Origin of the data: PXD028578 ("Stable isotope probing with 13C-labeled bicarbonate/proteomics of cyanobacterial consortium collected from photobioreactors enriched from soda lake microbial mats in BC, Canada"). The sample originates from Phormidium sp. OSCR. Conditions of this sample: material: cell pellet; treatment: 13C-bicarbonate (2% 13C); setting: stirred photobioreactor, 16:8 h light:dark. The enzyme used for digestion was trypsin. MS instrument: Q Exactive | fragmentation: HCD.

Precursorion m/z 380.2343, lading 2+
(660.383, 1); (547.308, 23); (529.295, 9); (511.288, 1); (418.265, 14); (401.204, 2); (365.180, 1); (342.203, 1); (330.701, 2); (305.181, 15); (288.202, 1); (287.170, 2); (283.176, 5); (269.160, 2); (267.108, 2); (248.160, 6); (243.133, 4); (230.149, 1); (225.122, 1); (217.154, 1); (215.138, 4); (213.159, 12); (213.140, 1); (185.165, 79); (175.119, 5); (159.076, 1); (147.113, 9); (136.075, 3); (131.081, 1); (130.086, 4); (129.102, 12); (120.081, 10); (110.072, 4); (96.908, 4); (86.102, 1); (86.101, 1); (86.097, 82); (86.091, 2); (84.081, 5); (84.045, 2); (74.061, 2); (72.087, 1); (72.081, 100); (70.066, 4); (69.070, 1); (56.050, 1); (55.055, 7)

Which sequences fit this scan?
VIELGTK (99%)

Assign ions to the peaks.
72.081  imm(V)
86.097  imm(L/I)
185.165  a2
547.308  y5
305.181  y3
418.265  y4
129.102  y1-H2O
213.159  b2
147.113  y1
529.295  y5-H2O
248.160  y2
84.081  imm(K-NH3)
215.138  int IE-CO
130.086  y1-NH3
243.133  int IE
84.045  imm(E-H2O)
74.061  imm(T)
401.204  int ELGT
330.701  y6++
287.170  y3-H2O
159.076  int GT
225.122  int IE-H2O
131.081  int GT-CO
342.203  b3
230.149  y2-H2O